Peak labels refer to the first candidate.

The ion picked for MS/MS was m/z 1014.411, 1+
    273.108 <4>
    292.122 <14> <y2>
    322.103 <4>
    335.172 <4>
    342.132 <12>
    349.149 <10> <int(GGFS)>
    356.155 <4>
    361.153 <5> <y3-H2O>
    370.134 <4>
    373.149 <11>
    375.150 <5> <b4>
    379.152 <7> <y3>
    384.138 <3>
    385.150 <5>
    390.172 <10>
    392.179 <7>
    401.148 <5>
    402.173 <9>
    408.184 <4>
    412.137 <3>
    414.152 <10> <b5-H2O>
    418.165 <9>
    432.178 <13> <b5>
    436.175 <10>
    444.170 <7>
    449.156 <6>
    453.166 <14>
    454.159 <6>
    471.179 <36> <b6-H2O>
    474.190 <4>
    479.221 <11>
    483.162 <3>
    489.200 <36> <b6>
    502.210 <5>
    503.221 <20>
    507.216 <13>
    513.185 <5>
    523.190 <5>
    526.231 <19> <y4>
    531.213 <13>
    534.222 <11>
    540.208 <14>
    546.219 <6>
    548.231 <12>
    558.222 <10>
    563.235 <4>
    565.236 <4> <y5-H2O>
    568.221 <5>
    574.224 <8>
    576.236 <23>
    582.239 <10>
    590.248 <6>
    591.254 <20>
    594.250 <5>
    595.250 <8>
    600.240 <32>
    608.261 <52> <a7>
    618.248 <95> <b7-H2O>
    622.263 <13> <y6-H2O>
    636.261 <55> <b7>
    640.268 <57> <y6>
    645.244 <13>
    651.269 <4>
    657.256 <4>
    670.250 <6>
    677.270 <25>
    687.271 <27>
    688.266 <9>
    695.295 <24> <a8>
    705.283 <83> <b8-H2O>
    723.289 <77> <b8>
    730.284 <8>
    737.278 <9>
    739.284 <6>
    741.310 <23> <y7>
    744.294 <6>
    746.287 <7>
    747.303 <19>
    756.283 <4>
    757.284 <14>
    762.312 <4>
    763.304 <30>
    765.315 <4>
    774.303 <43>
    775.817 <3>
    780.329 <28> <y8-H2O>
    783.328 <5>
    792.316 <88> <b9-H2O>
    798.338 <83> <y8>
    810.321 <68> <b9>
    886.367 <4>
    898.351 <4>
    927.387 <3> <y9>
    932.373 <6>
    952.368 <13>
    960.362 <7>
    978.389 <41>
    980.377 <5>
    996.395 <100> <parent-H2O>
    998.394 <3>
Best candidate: SEGTGGFSSW (99%)
Chemical formula: C44H59N11O17 | Calculated monoisotopic mass: 1013.4090 Da | Backbone bonds with an ion: 9 of 9 | From protein: Zinc finger protein 106 (ZNF106, Q9H2Y7) | Residues: 207-216 | Neutral mass: 1013.404 Da | Residues whose order the peaks leave open: none

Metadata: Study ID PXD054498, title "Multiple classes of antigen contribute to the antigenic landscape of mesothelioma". The biological source of the sample is Homo sapiens. Pleural effusion cells lysed; HLA class I complexes immunoprecipitated with W6/32 on Protein A resin, eluted with 10% acetic acid, filtered through a 5 kDa cutoff; Evosep One Whisper 20 SPD, timsTOF Pro 2 DDA with iRT peptides. Conditions of this sample: material: pleural effusion cells; clinical group: epithelioid malignant pleural mesothelioma; extract: HLA class I peptides (W6/32 immunoprecipitation). Enzyme: none (no digestion step). Source instrument: Bruker Daltonics timsTOF series.